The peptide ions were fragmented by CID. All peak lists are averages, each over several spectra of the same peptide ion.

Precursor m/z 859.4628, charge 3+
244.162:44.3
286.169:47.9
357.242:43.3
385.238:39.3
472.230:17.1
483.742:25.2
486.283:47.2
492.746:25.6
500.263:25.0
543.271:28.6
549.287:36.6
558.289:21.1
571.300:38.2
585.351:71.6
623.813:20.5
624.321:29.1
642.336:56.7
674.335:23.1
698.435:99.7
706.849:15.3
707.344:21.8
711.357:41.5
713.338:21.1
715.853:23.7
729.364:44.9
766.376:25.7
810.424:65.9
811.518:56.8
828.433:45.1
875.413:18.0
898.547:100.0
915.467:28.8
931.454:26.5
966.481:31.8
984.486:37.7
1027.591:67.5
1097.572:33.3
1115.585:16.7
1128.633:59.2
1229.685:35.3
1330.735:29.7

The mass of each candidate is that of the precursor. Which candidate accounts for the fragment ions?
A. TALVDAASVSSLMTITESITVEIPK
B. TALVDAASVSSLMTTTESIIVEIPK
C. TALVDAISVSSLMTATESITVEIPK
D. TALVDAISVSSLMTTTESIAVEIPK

B
Series b and y, matched ions: 15 for A, 20 for B, 9 for C and 9 for D.

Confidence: 0.99
Annotated peaks: y2 (244.162), b3 (286.169), y3 (357.242), b4 (385.238), y4 (486.283), b5 (500.263), b6 (571.300), y5 (585.351), b7-H2O (624.321), b7 (642.336), y6 (698.435), b8-H2O (711.357), b8 (729.364), b9-H2O (810.424), y7 (811.518), b9 (828.433), y8 (898.547), b10 (915.467), b11-H2O (984.486), y9 (1027.591), b12-H2O (1097.572), b12 (1115.585), y10 (1128.633), y11 (1229.685), y12 (1330.735)